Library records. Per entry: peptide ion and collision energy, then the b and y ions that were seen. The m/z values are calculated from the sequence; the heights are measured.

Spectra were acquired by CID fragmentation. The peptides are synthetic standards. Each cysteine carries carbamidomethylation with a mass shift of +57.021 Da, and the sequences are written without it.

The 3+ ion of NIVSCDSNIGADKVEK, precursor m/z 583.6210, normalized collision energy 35
<pre>
228.134 ... 51 b2
309.676 ... 2 y5++
327.203 ... 25 b3
414.235 ... 3 b4
503.319 ... 2 y4
530.785 ... 5 y10++
574.265 ... 6 b5
588.299 ... 2 y11++
668.314 ... 27 y12++
711.830 ... 100 y13++
746.404 ... 5 y7
776.324 ... 5 b7
817.906 ... 3 y15++
</pre>

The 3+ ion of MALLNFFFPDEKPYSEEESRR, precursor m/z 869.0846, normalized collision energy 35
<pre>
316.169 ... 10 b3
418.252 ... 1 y3
429.253 ... 3 b4
446.710 ... 2 y7++
528.241 ... 2 y8++
543.296 ... 3 b5
576.768 ... 5 y9++
640.815 ... 7 y10++
676.337 ... 3 y5
690.364 ... 6 b6
705.336 ... 25 y11++
727.363 ... 5 b12++
762.850 ... 8 y12++
775.889 ... 3 b13++
805.380 ... 7 y6
811.376 ... 56 y13++
837.433 ... 21 b7
857.421 ... 8 b14++
884.910 ... 48 y14++
958.445 ... 96 y15++
965.458 ... 1 b16++
984.501 ... 4 b8
1031.979 ... 60 y16++
1081.554 ... 6 b9
1089.000 ... 100 y17++
1094.501 ... 4 b18++
1138.017 ... 7 b19++
1145.542 ... 27 y18++
1152.528 ... 2 y9
1196.581 ... 3 b10
1202.084 ... 11 y19++
1216.067 ... 2 b20++
1237.603 ... 3 y20++
1280.623 ... 2 y10
1325.623 ... 1 b11
1409.666 ... 1 y11
1453.718 ... 1 b12
</pre>

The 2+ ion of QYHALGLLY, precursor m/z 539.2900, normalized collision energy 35
<pre>
182.081 ... 38 y1
295.165 ... 55 y2
392.211 ... 12 b7++
393.729 ... 2 y7++
408.249 ... 5 y3
429.188 ... 3 b3
448.753 ... 100 b8++
465.271 ... 7 y4
500.225 ... 3 b4
578.355 ... 3 y5
613.309 ... 13 b5
649.392 ... 2 y6
670.331 ... 3 b6
783.415 ... 91 b7
786.451 ... 3 y7
896.499 ... 80 b8
</pre>

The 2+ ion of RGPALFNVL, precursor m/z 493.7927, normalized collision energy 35
<pre>
231.170 ... 2 y2
345.213 ... 2 y3
378.711 ... 7 b7++
382.220 ... 2 b4
428.245 ... 100 b8++
642.372 ... 4 b6
756.415 ... 13 b7
855.484 ... 10 b8
</pre>

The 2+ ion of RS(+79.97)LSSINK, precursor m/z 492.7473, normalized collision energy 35
<pre>
147.113 ... 18 y1
261.156 ... 95 y2
324.107 ... 55 b2
374.240 ... 35 y3
414.697 ... 23 y7++
419.695 ... 10 b7++
437.191 ... 6 b3
461.272 ... 68 y4
524.223 ... 16 b4
548.304 ... 26 y5
611.255 ... 10 b5
661.388 ... 56 y6
724.339 ... 23 b6
828.386 ... 6 y7
838.382 ... 100 b7
</pre>

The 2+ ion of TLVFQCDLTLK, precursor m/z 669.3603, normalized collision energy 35
<pre>
215.139 ... 25 b2
260.197 ... 4 y2
314.207 ... 32 b3
361.245 ... 15 y3
375.197 ... 1 y6++
439.226 ... 3 y7++
461.276 ... 6 b4
474.329 ... 4 y4
512.760 ... 13 y8++
562.294 ... 77 y9++
589.334 ... 16 b5
749.365 ... 34 b6
864.392 ... 4 b7
877.445 ... 42 y7
977.476 ... 11 b8
1024.513 ... 100 y8
1078.524 ... 6 b9
1123.582 ... 48 y9
1191.608 ... 4 b10
</pre>

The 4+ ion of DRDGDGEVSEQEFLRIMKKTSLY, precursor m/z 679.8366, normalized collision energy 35
<pre>
370.221 ... 1 y6++
373.141 ... 3 b7++
387.162 ... 2 b3
422.675 ... 3 b8++
444.184 ... 2 b4
466.191 ... 4 b9++
467.276 ... 2 y11+++
483.245 ... 1 y4
530.713 ... 2 b10++
552.976 ... 3 y13+++
559.211 ... 11 b5
570.334 ... 6 y9++
578.596 ... 3 b15+++
594.742 ... 2 b11++
595.990 ... 4 y14+++
611.340 ... 5 y5
616.232 ... 9 b6
625.001 ... 27 y15+++
626.876 ... 6 y10++
658.024 ... 10 y16+++
659.263 ... 25 b12++
700.410 ... 14 y11++
701.038 ... 4 y17+++
702.669 ... 1 b18+++
720.045 ... 8 y18+++
739.435 ... 8 y6
745.275 ... 58 b7
758.388 ... 1 y19+++
764.931 ... 27 y12++
777.395 ... 2 y20+++
779.050 ... 2 b20+++
789.339 ... 3 b14++
808.060 ... 4 b21+++
815.737 ... 2 y21+++
828.961 ... 45 y13++
844.343 ... 23 b8
845.755 ... 40 b22+++
867.390 ... 4 b15++
870.475 ... 3 y7
893.482 ... 31 y14++
923.932 ... 2 b16++
931.375 ... 6 b9
936.998 ... 100 y15++
983.559 ... 1 y8
986.532 ... 15 y16++
989.452 ... 3 b17++
1060.418 ... 3 b10
</pre>

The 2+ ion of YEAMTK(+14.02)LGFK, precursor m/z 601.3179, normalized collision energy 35
<pre>
293.113 ... 33 b2
294.181 ... 5 y2
351.203 ... 5 y3
354.226 ... 1 y6++
364.150 ... 24 b3
419.746 ... 4 y7++
455.265 ... 95 y8++
464.287 ... 8 y4
495.191 ... 2 b4
519.786 ... 20 y9++
606.397 ... 3 y5
707.445 ... 36 y6
738.349 ... 1 b6
838.486 ... 30 y7
851.433 ... 8 b7
908.455 ... 6 b8
909.523 ... 100 y8
1038.565 ... 5 y9
1055.523 ... 17 b9
</pre>

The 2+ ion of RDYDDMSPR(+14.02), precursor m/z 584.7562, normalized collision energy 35
<pre>
189.135 ... 6 y1
252.634 ... 2 y4++
272.135 ... 8 b2
286.187 ... 14 y2
310.147 ... 1 y5++
373.219 ... 6 y3
398.650 ... 2 b6++
435.199 ... 2 b3
442.166 ... 3 b7++
449.192 ... 1 y7++
490.693 ... 20 b8++
504.260 ... 100 y4
506.706 ... 2 y8++
550.226 ... 60 b4
619.287 ... 54 y5
665.253 ... 97 b5
734.314 ... 5 y6
796.293 ... 6 b6
883.325 ... 23 b7
897.377 ... 17 y7
980.378 ... 5 b8
1012.404 ... 8 y8
</pre>

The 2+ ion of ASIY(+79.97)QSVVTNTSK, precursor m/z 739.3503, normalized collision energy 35
<pre>
234.145 ... 2 y2
272.160 ... 2 b3
335.193 ... 8 y3
449.235 ... 18 y4
515.190 ... 18 b4
550.283 ... 90 y5
603.774 ... 5 y10++
643.249 ... 15 b5
649.352 ... 100 y6
660.316 ... 50 y11++
703.832 ... 8 y12++
730.281 ... 71 b6
748.420 ... 18 y7
829.349 ... 21 b7
835.452 ... 47 y8
928.418 ... 29 b8
963.511 ... 32 y9
1029.465 ... 6 b9
1143.508 ... 3 b10
1206.540 ... 30 y10
1244.556 ... 5 b11
1319.624 ... 2 y11
1331.588 ... 2 b12
</pre>

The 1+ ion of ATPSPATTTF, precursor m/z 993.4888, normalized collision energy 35
<pre>
454.230 ... 4 b5
469.229 ... 1 y4
525.267 ... 4 b6
626.314 ... 6 b7
637.319 ... 46 y6
727.362 ... 10 b8
821.404 ... 100 y8
828.410 ... 15 b9
</pre>

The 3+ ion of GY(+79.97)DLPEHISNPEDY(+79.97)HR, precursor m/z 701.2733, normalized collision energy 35
<pre>
278.107 ... 2 y3++
301.058 ... 6 b2
312.178 ... 2 y2
400.142 ... 2 y5++
416.085 ... 51 b3
446.665 ... 4 b7++
448.669 ... 35 y6++
503.208 ... 4 b8++
505.690 ... 8 y7++
529.169 ... 10 b4
546.724 ... 3 b9++
549.206 ... 9 y8++
555.208 ... 16 y3
603.745 ... 5 b10++
605.748 ... 7 y9++
626.222 ... 14 b5
652.271 ... 11 b11++
670.234 ... 20 y4
674.278 ... 28 y10++
716.793 ... 5 b12++
738.799 ... 9 y11++
755.265 ... 2 b6
774.306 ... 5 b13++
787.325 ... 100 y12++
799.277 ... 4 y5
843.867 ... 10 y13++
892.324 ... 5 b7
896.330 ... 21 y6
901.381 ... 10 y14++
964.350 ... 5 b15++
1005.408 ... 5 b8
1010.373 ... 5 y7
1092.440 ... 2 b9
1097.405 ... 5 y8
1206.483 ... 9 b10
1210.489 ... 1 y9
</pre>

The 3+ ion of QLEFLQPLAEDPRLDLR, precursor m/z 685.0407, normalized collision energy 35
<pre>
242.150 ... 2 b2
288.203 ... 39 y2
371.193 ... 2 b3
385.238 ... 49 y6++
442.751 ... 1 y7++
507.272 ... 2 y8++
518.261 ... 1 b4
542.791 ... 6 y9++
599.333 ... 2 y10++
631.345 ... 3 b5
647.859 ... 100 y11++
711.889 ... 38 y12++
759.404 ... 3 b6
768.431 ... 28 y13++
769.468 ... 12 y6
841.965 ... 20 y14++
883.460 ... 12 b15++
884.495 ... 5 y7
906.486 ... 34 y15++
1284.647 ... 2 b11
</pre>

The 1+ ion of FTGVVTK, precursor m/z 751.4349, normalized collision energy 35
<pre>
248.160 ... 30 y2
249.123 ... 14 b2
306.145 ... 14 b3
347.229 ... 100 y3
405.213 ... 82 b4
446.297 ... 11 y4
503.319 ... 61 y5
504.282 ... 77 b5
604.366 ... 16 y6
605.329 ... 39 b6
</pre>